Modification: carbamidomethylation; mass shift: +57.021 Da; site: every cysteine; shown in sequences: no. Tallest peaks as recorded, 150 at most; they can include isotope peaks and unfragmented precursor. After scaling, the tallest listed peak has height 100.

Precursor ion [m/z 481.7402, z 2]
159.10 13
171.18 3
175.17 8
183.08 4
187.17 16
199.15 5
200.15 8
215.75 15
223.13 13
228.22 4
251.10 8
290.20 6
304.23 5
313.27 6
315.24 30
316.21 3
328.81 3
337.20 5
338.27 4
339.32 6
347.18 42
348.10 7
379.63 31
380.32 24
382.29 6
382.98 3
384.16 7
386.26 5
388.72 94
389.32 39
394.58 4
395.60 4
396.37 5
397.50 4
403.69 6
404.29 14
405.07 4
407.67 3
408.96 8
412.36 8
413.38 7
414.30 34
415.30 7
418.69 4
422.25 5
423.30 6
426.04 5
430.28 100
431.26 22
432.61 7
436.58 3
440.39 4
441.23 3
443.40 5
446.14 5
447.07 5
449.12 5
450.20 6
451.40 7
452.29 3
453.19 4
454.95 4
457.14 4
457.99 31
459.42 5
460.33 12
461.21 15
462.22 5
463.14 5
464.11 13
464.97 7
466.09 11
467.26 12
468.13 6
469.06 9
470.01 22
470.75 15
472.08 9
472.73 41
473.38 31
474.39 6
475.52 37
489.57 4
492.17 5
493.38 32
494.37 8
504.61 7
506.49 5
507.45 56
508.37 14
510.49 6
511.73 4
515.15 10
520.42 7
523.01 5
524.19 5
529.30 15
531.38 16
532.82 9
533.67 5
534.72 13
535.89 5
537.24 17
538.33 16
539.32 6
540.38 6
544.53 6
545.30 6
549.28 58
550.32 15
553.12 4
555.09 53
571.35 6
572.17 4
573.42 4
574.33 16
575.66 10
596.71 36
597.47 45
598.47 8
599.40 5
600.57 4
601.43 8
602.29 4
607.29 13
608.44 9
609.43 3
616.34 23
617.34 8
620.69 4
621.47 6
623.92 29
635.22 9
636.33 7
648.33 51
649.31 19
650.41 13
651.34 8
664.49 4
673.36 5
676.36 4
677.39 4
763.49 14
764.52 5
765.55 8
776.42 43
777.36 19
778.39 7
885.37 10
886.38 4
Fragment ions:
175.17  y1
290.20  y2
347.18  y3
549.28  y5
648.33  y6
776.42  y7
388.72  y7^2
187.17  b2
315.24  b3
414.30  b4
616.34  b6
673.36  b7
461.21  y4-NH3
467.26  b5-H2O
159.10  a2
472.73  parent-H2O^2
415.30  b4+i
462.22  y4-NH3+i
550.32  y5+i
617.34  b6+i
649.31  y6+i
777.36  y7+i
Putative peptide: SVQVAMGDR
ID confidence: near certain
Monoisotopic mass: 961.4651 Da
Explained intensity: 29%
Taxon: Chlamydomonas reinhardtii
Order not shown by the fragments: S1-V2, A5-M6

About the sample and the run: The sample derives from Chlamydomonas reinhardtii. Conditions of this sample: run type: fraction series; strain: UTEX 2337 (cell wall-less); material: whole cells; extract: nuclear extract (CelLytic PN kit); method: size exclusion fractionation (BioSep-SEC-s4000), Orbitrap Fusion; fraction: 27. The protein sample was treated with trypsin for digestion. Low-resolution MS/MS; allow 0.5 m/z on fragment masses.